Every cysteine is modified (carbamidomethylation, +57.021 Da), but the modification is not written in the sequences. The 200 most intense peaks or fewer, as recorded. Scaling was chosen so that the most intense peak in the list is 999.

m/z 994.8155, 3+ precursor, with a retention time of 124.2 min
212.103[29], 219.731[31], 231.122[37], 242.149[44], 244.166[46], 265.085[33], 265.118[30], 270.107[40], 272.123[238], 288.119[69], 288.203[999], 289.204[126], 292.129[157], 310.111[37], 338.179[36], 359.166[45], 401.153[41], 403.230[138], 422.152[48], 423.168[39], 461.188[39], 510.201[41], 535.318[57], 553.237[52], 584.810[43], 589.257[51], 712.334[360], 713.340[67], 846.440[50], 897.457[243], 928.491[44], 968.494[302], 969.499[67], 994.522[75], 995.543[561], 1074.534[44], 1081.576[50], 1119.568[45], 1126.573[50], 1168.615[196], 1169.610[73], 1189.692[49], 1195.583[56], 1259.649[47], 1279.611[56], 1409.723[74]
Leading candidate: AEAESMYQIKYEELQSLAGKHGDDLR at M+1, 90%
Elemental formula: C128H201N35O45S | Calculated monoisotopic mass: 2980.4237 Da | Protein match: Keratin, type II cytoskeletal 8 (KRT8, P05787) | Taxon: Homo sapiens | Observed mass: 2981.425 Da (M+1 peak)
Marked peaks:
mz,ion
242.15,internal QI
270.11,internal AES-H2O
272.12,b3
288.12,internal AES
288.20,y2
289.20,y2 isotope
292.13,internal YQ
403.23,y3
423.17,internal MYQ
510.20,internal SMYQ
584.81,y11++
712.33,y6
713.34,y6 isotope
897.46,y8
968.49,y9
969.50,y9 isotope
1081.58,y10
1168.62,y11
1169.61,y11 isotope
1195.58,b21-NH3++
1409.72,y13

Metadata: Organism: Homo sapiens. Experimental condition: material: colon mucosa biopsy; clinical group: rheumatoid arthritis, gastrointestinal healthy; method: label-free LC-MS/MS, Q Exactive Plus, positive DDA. Proteolysis was carried out with trypsin. Fragmentation by HCD.